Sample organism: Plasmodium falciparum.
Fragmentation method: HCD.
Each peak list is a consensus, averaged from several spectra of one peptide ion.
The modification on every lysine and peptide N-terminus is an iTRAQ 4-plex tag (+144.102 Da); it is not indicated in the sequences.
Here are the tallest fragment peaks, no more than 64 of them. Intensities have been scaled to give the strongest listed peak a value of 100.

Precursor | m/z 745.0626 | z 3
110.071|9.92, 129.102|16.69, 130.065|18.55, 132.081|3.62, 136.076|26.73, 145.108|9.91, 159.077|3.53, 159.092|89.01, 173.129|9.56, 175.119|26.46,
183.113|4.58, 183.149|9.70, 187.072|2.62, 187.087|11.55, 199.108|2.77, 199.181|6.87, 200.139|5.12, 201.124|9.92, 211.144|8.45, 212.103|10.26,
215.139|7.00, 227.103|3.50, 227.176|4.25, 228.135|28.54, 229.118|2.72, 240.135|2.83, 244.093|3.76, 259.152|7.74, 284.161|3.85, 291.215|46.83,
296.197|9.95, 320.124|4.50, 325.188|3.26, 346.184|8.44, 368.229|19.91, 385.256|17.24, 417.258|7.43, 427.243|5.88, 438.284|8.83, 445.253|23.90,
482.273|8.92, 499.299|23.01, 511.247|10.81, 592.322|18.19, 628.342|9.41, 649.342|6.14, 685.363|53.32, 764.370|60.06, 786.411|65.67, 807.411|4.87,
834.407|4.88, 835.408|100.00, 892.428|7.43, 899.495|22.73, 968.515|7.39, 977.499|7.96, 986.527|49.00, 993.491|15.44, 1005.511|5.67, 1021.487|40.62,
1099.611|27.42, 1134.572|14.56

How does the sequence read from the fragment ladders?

The precursor appears at m/z 745.0626 with charge 3+; its neutral mass is 2232.166 Da.

y ladder from the C-terminus, baseline water + proton = 19.018:
y1 175.119: +156.101 = R
y3 385.256: +210.137 = a gap (could be L/I + P, in either order)
y4 499.299: +114.043 = N
y5 628.342: +129.043 = E
y6 685.363: +57.021 = G
y7 786.411: +101.048 = T
y8 899.495: +113.084 = L/I
y9 986.527: +87.032 = S
y10 1099.611: +113.084 = L/I
End of the y ladder to MH+: 1133.56 = a stretch of undetermined residues

b series, N-terminal end first, starting from the mass of a proton (1.007):
b1 259.152: +258.145 = N with the terminal +144.10
b2 346.184: +87.032 = S
b3 445.253: +99.069 = V
b4 592.322: +147.069 = F
b5 649.342: +57.020 = G
b6 764.370: +115.028 = D
b7 835.408: +71.038 = A
b8 1021.487: +186.079 = W
b9 1134.572: +113.085 = L/I

Combined: NSVFGDAWLLSLTGEN[gap 210.137]R. These steps give only the mass of each gap. Mass does not tell L from I, so L stands for either.

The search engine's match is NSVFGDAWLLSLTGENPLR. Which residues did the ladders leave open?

- PL: calculated 210.137, observed 210.137
Calculated mass 2232.166 Da; observed 2232.166 Da.

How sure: high
Peak assignments:
835.408  b7
159.092  immonium W
786.411  y7
764.370  b6
685.363  y6
986.527  y9
1021.487  b8
1099.611  y10
175.119  y1
445.253  b3
499.299  y4
899.495  y8
368.229  y3-17
592.322  b4
385.256  y3
993.491  a8
1134.572  b9
212.103  int. NP
201.124  int. LS
145.108  cleaved tag
183.149  int. PL-28
173.129  int. LS-28
628.342  y5
482.273  y4-17
211.144  int. PL
346.184  b2
259.152  b1
417.258  a3
968.515  y9-18
215.139  int. LT
199.181  int. LL-28
649.342  b5
427.243  b3-18
807.411  a7
183.113  int. LS-18
320.124  int. FGD
227.176  int. LL
244.093  int. EN
159.077  int. TG
325.188  int. NPL
187.072  int. DA